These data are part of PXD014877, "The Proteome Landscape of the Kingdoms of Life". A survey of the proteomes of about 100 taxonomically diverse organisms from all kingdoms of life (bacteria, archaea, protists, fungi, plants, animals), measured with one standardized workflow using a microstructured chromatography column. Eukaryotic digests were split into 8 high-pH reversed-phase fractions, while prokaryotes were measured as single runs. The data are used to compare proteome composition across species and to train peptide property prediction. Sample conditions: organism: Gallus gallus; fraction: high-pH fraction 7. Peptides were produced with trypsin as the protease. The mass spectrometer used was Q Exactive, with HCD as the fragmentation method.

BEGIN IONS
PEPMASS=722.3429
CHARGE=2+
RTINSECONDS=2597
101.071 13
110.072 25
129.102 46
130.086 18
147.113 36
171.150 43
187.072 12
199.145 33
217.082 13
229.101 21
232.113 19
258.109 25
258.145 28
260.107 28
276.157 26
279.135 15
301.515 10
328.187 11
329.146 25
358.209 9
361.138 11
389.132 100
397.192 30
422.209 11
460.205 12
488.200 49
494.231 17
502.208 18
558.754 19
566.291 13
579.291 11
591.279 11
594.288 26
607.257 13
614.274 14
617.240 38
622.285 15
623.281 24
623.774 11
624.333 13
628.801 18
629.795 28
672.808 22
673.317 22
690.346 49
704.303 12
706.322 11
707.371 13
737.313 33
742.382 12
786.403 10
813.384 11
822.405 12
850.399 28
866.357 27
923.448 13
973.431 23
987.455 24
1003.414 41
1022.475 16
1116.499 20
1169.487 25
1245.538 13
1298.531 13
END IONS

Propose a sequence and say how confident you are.
VVEEHLDAEM[Oxidation]QK
Conf.: 99%
Other candidates: n/a

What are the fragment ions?
101.071 is immonium Q; 110.072 is immonium H; 129.102 is y1-18; 130.086 is y1-17; 147.113 is y1; 171.150 is a2; 199.145 is b2; 258.145 is y2-17; 328.187 is b3; 358.209 is y3-64; 422.209 is y3; 494.231 is y8(2+); 558.754 is y9(2+); 566.291 is a5; 591.279 is y10-64(2+); 594.288 is b5; 614.274 is y10-18(2+); 622.285 is y5; 623.281 is y10(2+); 672.808 is y11(2+); 673.317 is y6-64; 690.346 is parent-64(2+); 707.371 is b6; 737.313 is y6; 786.403 is y7-64; 822.405 is b7; 850.399 is y7; 987.455 is y8; 1022.475 is b9; 1116.499 is y9; 1245.538 is y10
Probable second peptide in the scan: ADAALHC[Carbamidomethyl]VSEDEK/2 at m/z 722.82, with 187.072 is b2; 258.109 is b3; 276.157 is y2; 329.146 is b4; 579.291 is b6; 607.257 is y5; 706.322 is y6; 866.357 is y7; 1003.414 is y8; 1169.487 is b11; 1298.531 is b12